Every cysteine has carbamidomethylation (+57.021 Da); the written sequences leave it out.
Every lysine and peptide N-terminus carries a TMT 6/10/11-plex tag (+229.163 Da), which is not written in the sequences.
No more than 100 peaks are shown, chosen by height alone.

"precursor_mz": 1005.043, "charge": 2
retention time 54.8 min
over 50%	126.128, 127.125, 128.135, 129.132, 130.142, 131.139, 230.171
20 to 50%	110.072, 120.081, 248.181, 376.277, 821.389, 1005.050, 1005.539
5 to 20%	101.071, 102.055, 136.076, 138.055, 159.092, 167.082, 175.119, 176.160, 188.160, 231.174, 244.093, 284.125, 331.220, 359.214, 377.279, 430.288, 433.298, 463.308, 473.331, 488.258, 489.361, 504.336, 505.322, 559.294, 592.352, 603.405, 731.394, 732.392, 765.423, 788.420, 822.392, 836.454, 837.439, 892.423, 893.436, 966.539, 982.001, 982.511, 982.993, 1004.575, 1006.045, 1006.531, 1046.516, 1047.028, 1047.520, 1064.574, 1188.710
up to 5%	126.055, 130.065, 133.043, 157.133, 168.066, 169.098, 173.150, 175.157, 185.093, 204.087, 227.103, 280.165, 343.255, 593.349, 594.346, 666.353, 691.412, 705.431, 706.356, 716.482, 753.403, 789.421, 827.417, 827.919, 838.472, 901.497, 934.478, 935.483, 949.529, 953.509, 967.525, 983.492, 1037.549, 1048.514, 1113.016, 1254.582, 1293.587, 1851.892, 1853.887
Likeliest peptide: EEAFDAICQLVAGK (confidence 99%)
Elemental formula: C83[13C]8H147N19[15N]2O27S; Monoisotopic mass: 2008.0705 Da; Share of listed intensity explained: 64%; Precursor neutral mass: 2008.071 Da
Fragment ions: 126.128 -> reporter | 131.139 -> reporter | 128.135 -> reporter | 127.125 -> reporter | 130.142 -> reporter | 129.132 -> reporter | 230.171 -> cleaved tag | 376.277 -> y1 | 1005.050 -> precursor^2+ | 821.389 -> b5 | 120.081 -> immonium F | 504.336 -> y3 | 433.298 -> y2 | 892.423 -> b6 | 488.258 -> b2 | 331.220 -> a1 | 603.405 -> y4 | 559.294 -> b3 | 231.174 -> cleaved tag iso1 | 359.214 -> b1 | 822.392 -> b5 iso1 | 377.279 -> y1 iso1 | 1188.710 -> y9 | 102.055 -> immonium E | 101.071 -> immonium Q | 706.356 -> b4 | 133.043 -> immonium C(cam) | 716.482 -> y5 | 1293.587 -> b9

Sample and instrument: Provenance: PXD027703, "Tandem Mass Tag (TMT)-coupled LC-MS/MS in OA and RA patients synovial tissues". Species of origin: Homo sapiens. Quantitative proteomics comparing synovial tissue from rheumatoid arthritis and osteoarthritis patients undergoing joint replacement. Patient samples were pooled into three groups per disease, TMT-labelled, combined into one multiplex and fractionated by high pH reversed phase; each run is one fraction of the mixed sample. Experimental condition: run type: fraction series; material: synovial tissue; mixed groups: rheumatoid arthritis pools and osteoarthritis pools; extract: high pH reversed-phase peptide fraction. The proteins underwent trypsin digestion. The fragmentation method was HCD, and the measurements were made on Q Exactive.